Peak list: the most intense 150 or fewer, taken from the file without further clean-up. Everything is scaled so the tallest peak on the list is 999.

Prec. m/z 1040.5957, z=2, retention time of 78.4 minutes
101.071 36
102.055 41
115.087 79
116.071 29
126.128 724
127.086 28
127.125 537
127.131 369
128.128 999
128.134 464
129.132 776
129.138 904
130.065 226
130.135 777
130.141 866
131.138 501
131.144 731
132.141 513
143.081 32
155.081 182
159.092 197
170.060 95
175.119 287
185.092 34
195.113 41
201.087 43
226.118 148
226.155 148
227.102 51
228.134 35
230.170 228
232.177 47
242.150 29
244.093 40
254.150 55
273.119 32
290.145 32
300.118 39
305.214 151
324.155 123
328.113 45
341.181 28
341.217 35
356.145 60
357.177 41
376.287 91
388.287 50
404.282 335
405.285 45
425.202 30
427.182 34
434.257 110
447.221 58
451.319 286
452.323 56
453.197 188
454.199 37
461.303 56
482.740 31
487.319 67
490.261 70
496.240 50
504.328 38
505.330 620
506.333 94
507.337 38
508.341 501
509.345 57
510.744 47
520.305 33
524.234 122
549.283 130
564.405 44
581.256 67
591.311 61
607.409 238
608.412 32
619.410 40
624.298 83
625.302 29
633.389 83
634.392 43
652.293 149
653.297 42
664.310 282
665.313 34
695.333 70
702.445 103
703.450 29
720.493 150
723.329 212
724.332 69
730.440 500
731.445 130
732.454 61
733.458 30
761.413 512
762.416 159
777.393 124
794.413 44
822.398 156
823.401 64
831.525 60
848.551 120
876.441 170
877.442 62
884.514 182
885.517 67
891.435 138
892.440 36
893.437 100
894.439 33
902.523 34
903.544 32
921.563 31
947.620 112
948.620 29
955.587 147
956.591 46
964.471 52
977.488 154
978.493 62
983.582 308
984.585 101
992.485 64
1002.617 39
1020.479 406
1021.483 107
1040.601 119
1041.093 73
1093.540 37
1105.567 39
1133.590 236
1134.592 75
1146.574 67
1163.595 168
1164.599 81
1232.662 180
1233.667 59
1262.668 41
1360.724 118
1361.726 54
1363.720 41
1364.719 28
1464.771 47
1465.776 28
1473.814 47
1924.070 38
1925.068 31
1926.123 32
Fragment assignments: 451.319 [y1 +K[+304.2071]]; 508.341 [y2 +G]; 607.409 [y3 +V]; 720.493 [y4 +L]; 848.551 [y5 +Q]; 947.620 [y6 +V]; 434.257 [b1 +[+304.2071]-E]; 549.283 [b2 +D]; 664.310 [b3 +D]; 777.393 [b4 +L]; 891.435 [b5 +N]; 1020.479 [b6 +E]; 831.525 [y5-NH3]; 992.485 [a6]; 341.217 [int(IVQ)]; 357.177 [int(LNE)]; 101.071 [Imm-Q]; 102.055 [Imm-E]; 305.214 [tag ion]; 126.128 [tag reporter]; 127.125 [tag reporter]; 127.131 [tag reporter]; 128.128 [tag reporter]; 128.134 [tag reporter]; 129.132 [tag reporter]; 129.138 [tag reporter]; 130.135 [tag reporter]; 130.141 [tag reporter]; 131.138 [tag reporter]; 131.144 [tag reporter]; 132.141 [tag reporter]; 452.323 [y1 isotope]; 509.345 [y2 isotope]; 608.412 [y3 isotope]; 665.313 [b3 isotope]; 892.440 [b5 isotope]; 948.620 [y6 isotope]; 1021.483 [b6 isotope]
Top hit: [+304.2071]-EDDLNEIVQLVGK[+304.2071]
Match confidence: 0.99
Formula: C79[13C]14H156N18[15N]4O30 | Backbone bonds with an ion: 12 of 12

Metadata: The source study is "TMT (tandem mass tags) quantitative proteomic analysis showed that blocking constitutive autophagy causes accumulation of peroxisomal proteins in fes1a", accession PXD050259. Sample: Arabidopsis thaliana. Sample details: material: seedlings; medium: MS solid medium. Cleaved with trypsin. Instrument = Q Exactive HF; fragmentation = HCD.